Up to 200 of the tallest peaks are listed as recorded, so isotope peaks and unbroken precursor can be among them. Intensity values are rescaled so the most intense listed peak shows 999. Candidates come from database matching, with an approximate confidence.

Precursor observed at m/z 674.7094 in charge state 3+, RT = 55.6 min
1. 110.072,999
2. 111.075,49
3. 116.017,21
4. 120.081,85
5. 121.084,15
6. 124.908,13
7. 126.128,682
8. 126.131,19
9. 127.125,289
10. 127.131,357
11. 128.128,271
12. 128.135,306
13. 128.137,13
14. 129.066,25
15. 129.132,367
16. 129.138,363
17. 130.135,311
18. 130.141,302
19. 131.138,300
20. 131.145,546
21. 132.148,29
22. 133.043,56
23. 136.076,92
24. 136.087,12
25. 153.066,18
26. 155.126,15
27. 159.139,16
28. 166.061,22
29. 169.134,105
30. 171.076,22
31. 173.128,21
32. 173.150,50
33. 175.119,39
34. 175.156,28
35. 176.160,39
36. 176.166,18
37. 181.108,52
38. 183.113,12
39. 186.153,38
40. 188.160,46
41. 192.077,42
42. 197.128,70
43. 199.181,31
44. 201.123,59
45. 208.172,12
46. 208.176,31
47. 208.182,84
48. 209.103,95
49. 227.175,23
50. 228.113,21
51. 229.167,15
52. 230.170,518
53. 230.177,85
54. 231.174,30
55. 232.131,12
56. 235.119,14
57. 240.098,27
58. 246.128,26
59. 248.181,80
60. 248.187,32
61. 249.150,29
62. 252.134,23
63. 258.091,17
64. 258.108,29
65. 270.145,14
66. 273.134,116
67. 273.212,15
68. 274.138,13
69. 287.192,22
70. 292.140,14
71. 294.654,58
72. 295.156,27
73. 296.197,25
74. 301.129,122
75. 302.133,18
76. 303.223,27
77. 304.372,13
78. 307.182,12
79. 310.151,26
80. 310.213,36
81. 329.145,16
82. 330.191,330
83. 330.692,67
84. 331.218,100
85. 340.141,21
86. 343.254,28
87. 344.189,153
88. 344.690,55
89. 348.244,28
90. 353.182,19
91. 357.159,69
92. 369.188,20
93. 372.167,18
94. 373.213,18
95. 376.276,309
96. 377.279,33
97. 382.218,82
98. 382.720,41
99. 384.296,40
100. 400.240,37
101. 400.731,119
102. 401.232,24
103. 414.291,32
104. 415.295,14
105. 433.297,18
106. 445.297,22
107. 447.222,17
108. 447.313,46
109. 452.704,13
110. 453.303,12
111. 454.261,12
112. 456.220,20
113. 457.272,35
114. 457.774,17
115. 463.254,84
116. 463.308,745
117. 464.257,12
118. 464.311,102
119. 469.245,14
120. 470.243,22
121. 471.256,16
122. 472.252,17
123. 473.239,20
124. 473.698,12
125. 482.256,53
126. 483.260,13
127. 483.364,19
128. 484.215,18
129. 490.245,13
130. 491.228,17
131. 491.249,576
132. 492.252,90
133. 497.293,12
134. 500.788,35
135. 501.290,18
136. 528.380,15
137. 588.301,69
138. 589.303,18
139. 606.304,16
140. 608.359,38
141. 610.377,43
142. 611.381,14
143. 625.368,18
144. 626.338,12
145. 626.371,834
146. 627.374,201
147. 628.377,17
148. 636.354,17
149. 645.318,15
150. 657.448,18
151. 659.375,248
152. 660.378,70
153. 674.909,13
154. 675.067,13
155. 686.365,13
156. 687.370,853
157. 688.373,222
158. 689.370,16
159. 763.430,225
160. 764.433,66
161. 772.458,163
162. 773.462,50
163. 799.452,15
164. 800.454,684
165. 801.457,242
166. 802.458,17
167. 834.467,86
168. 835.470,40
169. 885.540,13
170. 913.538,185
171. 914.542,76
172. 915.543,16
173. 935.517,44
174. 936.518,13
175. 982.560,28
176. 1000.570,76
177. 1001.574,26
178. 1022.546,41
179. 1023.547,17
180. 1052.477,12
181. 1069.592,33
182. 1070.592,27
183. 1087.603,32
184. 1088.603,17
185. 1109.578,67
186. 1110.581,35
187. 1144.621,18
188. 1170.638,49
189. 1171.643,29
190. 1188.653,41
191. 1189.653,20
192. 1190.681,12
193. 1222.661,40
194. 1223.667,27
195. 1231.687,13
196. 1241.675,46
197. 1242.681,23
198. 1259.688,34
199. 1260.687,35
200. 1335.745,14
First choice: (tmt)-TC(cam)PVIISSTAHYSK(tmt) [almost certain]
Modifications: a TMT 6/10/11-plex tag on the N-terminus, carbamidomethylation on C2 and a TMT 6/10/11-plex tag on K14
Elemental formula: C84[13C]8H150N20[15N]2O26S
Precursor error: +2.1 ppm
Bond coverage: 13 of 13
Protein: Threonine synthase-like 1 (THNSL1, Q8IYQ7)
Species: Homo sapiens
Precursor neutral mass: 2021.106 Da
Order not shown by the fragments: none
Ion assignments: 110.07 Imm-H; 111.08 Imm-H 13C; 126.13 reporter; 126.13 reporter; 127.13 reporter; 127.13 reporter; 128.13 reporter; 128.14 reporter; 128.14 reporter; 129.13 reporter; 129.14 reporter; 130.14 reporter; 130.14 reporter; 131.14 reporter; 131.15 reporter; 132.15 reporter 13C; 133.04 Imm-C(cam); 136.08 Imm-Y; 169.13 internal-PV-28; 173.13 internal-IS-28; 181.11 internal-AH-28; 183.11 internal-IS-18; 197.13 internal-PV; 199.18 internal-II-28; 201.12 internal-IS; 209.10 internal-AH; 227.18 internal-II; 230.17 intact tag; 231.17 intact tag 13C; 258.09 internal-C(cam)P; 273.13 internal-HY-28; 274.14 internal-HY-28 13C; 292.14 internal-TAH-18; 301.13 internal-HY; 302.13 internal-HY 13C; 303.22 a1; 310.15 internal-TAH; 310.21 internal-PVI; 331.22 b1; 357.16 internal-C(cam)PV; 372.17 internal-AHY; 373.21 y4-18^2+; 376.28 y1; 377.28 y1 13C; 382.22 y4^2+; 382.72 y4^2+ 13C; 445.30 y2-18; 463.25 a2; 463.31 y2; 464.26 a2 13C; 464.31 y2 13C; 470.24 internal-C(cam)PVI; 473.24 b2-18; 491.25 b2; 492.25 b2 13C; 588.30 b3; 589.30 b3 13C; 608.36 y3-18; 626.37 y3; 627.37 y3 13C; 628.38 y3 13C2; 659.38 y10-18^2+; 687.37 b4; 688.37 b4 13C; 689.37 b4 13C2; 763.43 y4; 764.43 y4 13C; 772.46 a5; 773.46 a5 13C; 800.45 b5; 801.46 b5 13C; 802.46 b5 13C2; 834.47 y5; 835.47 y5 13C; 885.54 a6; 913.54 b6; 914.54 b6 13C; 915.54 b6 13C2; 935.52 y6; 936.52 y6 13C; 982.56 b7-18; 1000.57 b7; 1001.57 b7 13C; 1022.55 y7; 1023.55 y7 13C; 1069.59 b8-18; 1070.59 b8-18 13C; 1087.60 b8; 1088.60 b8 13C; 1109.58 y8; 1110.58 y8 13C; 1170.64 b9-18; 1171.64 b9-18 13C; 1188.65 b9; 1189.65 b9 13C; 1222.66 y9; 1223.67 y9 13C; 1231.69 a10; 1241.68 b10-18; 1242.68 b10-18 13C; 1259.69 b10; 1260.69 b10 13C; 1335.75 y10

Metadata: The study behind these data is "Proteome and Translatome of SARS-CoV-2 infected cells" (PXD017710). organism=Homo sapiens. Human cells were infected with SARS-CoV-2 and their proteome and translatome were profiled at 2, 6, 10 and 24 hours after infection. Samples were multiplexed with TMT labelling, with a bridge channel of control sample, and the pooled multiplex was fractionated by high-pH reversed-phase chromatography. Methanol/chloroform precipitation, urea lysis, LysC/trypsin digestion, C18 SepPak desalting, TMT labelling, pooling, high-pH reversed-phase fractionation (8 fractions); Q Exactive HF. Sample details: run type: fraction series; material: cells; fraction: 8. Protein digestion was performed with trypsin. The peptide ions were fragmented by HCD; the mass spectrometer was Q Exactive HF.